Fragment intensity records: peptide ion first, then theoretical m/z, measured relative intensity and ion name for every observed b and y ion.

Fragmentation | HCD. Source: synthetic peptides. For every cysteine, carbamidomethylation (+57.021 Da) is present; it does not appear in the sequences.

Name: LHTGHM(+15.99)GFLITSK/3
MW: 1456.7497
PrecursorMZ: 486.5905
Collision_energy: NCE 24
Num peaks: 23
147.1128 9 y1
234.1448 10 y2
251.1503 56 b2
273.6428 13 b5(2+)
335.1925 12 y3
347.1605 18 b6(2+)
352.1979 5 b3
375.6712 7 b7(2+)
448.2766 11 y4
456.7466 17 y8(2+)
505.7475 15 b9(2+)
525.2761 15 y9(2+)
546.2783 12 b5
553.7868 11 y10(2+)
561.3607 13 y5
562.2895 6 b10(2+)
604.3106 100 y11(2+)
612.8134 4 b11(2+)
672.8401 12 y12(2+)
708.4291 5 y6
765.4505 18 y7
912.4859 5 y8
1010.4877 1 b9

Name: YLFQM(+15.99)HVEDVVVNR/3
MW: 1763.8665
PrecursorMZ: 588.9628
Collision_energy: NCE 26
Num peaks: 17
277.1547 19 b2
289.1619 2 y2
388.2303 6 y3
468.2258 1 b7(2+)
487.2987 8 y4
532.7471 1 b8(2+)
533.7856 3 y9(2+)
586.3671 5 y5
590.2606 3 b9(2+)
607.3033 9 y10(2+)
671.3326 7 y11(2+)
701.3940 5 y6
744.8668 100 y12(2+)
801.4089 16 y13(2+)
830.4366 9 y7
929.5051 3 y8
1066.5640 3 y9

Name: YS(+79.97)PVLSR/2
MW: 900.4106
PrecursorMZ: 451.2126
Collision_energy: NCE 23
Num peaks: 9
175.1190 2 y1
262.1510 9 y2
286.1818 34 y5(2+)
331.0690 49 b2
375.2350 24 y3
474.3035 15 y4
527.1901 2 b4
571.3562 100 y5
738.3546 9 y6

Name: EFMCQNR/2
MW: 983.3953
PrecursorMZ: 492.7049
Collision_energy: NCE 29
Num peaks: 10
175.1190 8 y1
277.1183 16 b2
289.1292 10 y4(2+)
289.1619 18 y2
354.6494 18 y5(2+)
417.2205 40 y3
428.1837 5 y6(2+)
577.2511 100 y4
708.2916 80 y5
855.3600 3 y6

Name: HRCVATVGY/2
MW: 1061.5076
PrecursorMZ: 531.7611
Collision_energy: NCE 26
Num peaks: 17
182.0812 29 y1
239.1026 55 y2
294.1673 4 b2
312.6554 10 b5(2+)
338.1711 19 y3
363.1792 67 b6(2+)
412.7134 100 b7(2+)
439.2187 8 y4
441.2242 99 b8(2+)
454.1979 2 b3
510.2558 6 y5
553.2664 12 b4
624.3035 26 b5
725.3511 50 b6
824.4196 54 b7
881.4410 34 b8
925.4560 5 y8

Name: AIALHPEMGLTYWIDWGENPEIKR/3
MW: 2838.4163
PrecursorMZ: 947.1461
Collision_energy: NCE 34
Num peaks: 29
175.1190 58 y1
185.1284 24 b2
256.1656 34 b3
273.1739 7 y4(2+)
303.2139 20 y2
321.7003 5 y5(2+)
369.2496 5 b4
416.2980 18 y3
471.7538 5 y8(2+)
506.3085 49 b5
564.7935 9 y9(2+)
567.8024 6 b11(2+)
642.3933 56 y5
732.4039 9 b7
756.4363 48 y6
863.4444 15 b8
885.4789 30 y7
920.4658 27 b9
942.5003 98 y8
1033.5499 26 b10
1128.5796 68 y9
1134.5975 27 b11
1167.5648 6 y19(2+)
1243.6066 100 y10
1297.6609 31 b12
1356.6907 38 y11
1483.7402 8 b13
1542.7699 14 y12
1806.8810 5 y14

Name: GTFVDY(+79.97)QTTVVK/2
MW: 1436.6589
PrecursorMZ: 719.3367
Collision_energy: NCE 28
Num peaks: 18
147.1128 10 y1
159.0764 3 b2
246.1812 11 y2
306.1448 15 b3
345.2496 7 y3
405.2133 5 b4
446.2973 8 y4
517.2337 4 y8(2+)
520.2402 1 b5
547.3450 9 y5
566.7679 23 y9(2+)
640.3021 17 y10(2+)
675.4036 9 y6
690.8260 1 y11(2+)
918.4332 23 y7
1033.4602 100 y8
1132.5286 49 y9
1279.5970 7 y10

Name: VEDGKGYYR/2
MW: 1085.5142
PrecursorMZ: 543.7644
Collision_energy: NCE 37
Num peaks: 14
175.1190 34 y1
229.1183 24 b2
338.1823 10 y2
343.6847 6 y5(2+)
344.1452 6 b3
372.1954 26 y6(2+)
429.7089 32 y7(2+)
494.2302 18 y8(2+)
501.2456 13 y3
558.2671 100 y4
686.3621 12 y5
743.3835 57 y6
858.4105 63 y7
987.4531 26 y8

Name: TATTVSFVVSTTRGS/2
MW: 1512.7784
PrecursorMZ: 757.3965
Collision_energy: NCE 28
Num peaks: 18
173.0921 19 b2
274.1397 9 b3
319.1725 4 y3
375.1874 8 b4
420.2201 9 y4
474.2558 7 b5
521.2678 12 y5
561.2878 3 b6
608.2998 42 y6
707.3682 53 y7
806.4366 40 y8
807.4247 12 b8
906.4931 1 b9
953.5051 32 y9
1040.5371 100 y10
1139.6055 21 y11
1240.6532 12 y12
1341.7009 8 y13

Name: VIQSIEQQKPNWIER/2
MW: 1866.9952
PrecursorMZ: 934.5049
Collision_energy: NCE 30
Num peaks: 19
175.1190 19 y1
213.1598 4 b2
304.1616 4 y2
341.2183 18 b3
417.2456 5 y3
428.2504 15 b4
603.3250 4 y4
720.8834 6 y11(2+)
764.3994 26 y12(2+)
798.4356 4 b7
814.4206 100 y6
828.4286 37 y13(2+)
884.9706 15 y14(2+)
926.4942 7 b8
942.5156 30 y7
1070.5741 22 y8
1198.6327 32 y9
1327.6753 40 y10
1440.7594 6 y11